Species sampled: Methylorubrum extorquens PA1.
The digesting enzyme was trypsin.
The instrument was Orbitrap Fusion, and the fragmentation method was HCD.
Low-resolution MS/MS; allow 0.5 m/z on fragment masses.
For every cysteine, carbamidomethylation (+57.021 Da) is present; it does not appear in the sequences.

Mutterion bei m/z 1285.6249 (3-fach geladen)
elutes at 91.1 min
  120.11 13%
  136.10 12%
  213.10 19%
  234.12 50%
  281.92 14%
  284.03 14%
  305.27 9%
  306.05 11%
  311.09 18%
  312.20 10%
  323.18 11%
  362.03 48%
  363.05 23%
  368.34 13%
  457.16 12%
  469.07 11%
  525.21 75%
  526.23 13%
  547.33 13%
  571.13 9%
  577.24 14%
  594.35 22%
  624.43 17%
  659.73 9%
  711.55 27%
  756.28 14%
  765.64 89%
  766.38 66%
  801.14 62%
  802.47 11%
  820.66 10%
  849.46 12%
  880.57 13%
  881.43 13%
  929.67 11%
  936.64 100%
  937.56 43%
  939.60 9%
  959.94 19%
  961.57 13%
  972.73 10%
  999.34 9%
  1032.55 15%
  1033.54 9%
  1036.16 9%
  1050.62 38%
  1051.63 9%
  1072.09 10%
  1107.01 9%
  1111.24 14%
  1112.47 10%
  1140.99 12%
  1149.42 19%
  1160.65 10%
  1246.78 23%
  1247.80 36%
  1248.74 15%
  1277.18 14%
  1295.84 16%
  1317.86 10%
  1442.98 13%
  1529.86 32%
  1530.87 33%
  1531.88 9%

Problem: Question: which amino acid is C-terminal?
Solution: K = lysine.

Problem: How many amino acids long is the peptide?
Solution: 37 amino acid residues.

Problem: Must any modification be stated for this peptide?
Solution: No, there is none to report.

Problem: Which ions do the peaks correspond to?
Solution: 936.64 y9; 765.64 y15++; 525.21 y5; 801.14 y16++; 234.12 y2; 362.03 y4; 937.56 y9 iso1; 1050.62 y10; 1530.87 y15 iso1; 1529.86 y15; 711.55 y7; 1246.78 y12; 624.43 y6; 1295.84 b12; 1032.55 y10-H2O; 526.23 y5 iso1; 1442.98 b13; 120.11 immonium F; 136.10 immonium Y; 469.07 y9++; 1317.86 y13; 1051.63 y10 iso1; 659.73 y13++; 305.27 y3

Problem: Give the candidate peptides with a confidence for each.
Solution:
1) AIPLVHVSTDYVFDGSGEGFYAPDAPVNPQSVYGASK (99%)

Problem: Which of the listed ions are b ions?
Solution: b12 and b13.

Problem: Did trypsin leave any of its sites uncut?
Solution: None.

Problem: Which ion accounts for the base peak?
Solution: Ion y9 is the peak at m/z 936.64: the last 9 residues (PQSVYGASK), charge 1+.

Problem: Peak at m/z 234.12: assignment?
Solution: The signal at m/z 234.12 is annotated y2: the last 2 residues (SK), charge 1+.